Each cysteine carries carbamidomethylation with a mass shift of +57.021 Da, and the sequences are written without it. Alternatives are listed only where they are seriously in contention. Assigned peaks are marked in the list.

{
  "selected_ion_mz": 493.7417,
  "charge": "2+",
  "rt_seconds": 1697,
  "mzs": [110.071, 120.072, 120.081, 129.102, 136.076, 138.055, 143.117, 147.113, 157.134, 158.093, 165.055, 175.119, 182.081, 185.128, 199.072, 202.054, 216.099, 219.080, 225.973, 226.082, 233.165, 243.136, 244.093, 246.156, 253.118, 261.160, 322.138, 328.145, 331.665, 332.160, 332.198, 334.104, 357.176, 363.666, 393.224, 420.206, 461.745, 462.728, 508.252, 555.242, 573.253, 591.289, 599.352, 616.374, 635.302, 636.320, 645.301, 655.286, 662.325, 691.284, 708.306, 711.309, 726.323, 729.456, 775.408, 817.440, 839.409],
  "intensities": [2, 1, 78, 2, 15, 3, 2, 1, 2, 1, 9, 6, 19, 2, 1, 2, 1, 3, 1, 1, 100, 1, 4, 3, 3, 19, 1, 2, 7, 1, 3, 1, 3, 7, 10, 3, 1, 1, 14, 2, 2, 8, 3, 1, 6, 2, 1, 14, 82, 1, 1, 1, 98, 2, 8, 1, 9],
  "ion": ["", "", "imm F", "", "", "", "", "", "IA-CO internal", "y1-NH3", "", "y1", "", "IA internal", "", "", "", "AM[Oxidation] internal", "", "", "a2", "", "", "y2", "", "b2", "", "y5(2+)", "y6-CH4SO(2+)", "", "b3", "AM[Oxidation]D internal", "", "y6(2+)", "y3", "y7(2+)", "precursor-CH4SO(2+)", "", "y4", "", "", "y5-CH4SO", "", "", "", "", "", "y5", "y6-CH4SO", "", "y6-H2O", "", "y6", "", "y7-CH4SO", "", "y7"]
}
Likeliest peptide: FIAM[Oxidation]DFAR 99%
Calculated mass: 985.4691 Da
Intensity explained: 83%
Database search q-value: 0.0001
Observed mass: 985.469 Da

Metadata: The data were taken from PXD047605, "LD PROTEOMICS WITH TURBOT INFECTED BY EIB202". Taxonomy: Scophthalmus maximus. Experimental condition: material: liver lipid droplets; time: 48 hours post-injection; treatment: PBS injection (control). The sample was digested using trypsin. These are HCD spectra acquired on Q Exactive HF.